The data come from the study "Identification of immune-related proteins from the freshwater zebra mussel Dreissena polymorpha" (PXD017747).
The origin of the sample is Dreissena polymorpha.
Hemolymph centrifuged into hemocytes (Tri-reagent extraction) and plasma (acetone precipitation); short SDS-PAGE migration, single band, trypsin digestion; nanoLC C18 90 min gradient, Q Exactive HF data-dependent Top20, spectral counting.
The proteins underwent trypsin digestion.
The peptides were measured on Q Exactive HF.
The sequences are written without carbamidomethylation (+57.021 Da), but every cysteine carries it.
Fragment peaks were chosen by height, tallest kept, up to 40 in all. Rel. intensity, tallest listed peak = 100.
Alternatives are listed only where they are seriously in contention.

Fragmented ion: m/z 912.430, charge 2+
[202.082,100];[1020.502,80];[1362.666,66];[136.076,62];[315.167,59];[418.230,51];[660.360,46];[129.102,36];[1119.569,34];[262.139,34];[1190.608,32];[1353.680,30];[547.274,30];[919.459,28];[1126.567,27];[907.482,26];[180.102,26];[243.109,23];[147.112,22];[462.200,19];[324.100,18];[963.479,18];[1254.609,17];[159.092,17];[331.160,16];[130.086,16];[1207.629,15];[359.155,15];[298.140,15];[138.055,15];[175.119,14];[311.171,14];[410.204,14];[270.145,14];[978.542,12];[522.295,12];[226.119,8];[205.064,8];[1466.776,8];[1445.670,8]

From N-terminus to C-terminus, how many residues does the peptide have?
The peptide is 17 residues long.

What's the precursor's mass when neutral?
Subtract 1.00728 from the m/z and multiply the result by 2: 1822.845 Da.

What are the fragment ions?
- 147.112: y1
- 262.139: y2
- 418.230: y4
- 547.274: y5
- 660.360: y6
- 919.459: y8
- 1020.502: y9
- 1119.569: y10
- 1190.608: y11
- 1362.666: y13
- 202.082: b2
- 315.167: b3
- 462.200: b4
- 129.102: y1-H2O
- 130.086: y1-NH3
- 298.140: b3-NH3
- 205.064: internal M[+15.9949]G

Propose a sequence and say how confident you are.
SNLM[+15.9949]GDAVTCVLEGVDK - 99%

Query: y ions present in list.
y1, y2, y4, y5, y6, y8, y9, y10, y11 and y13.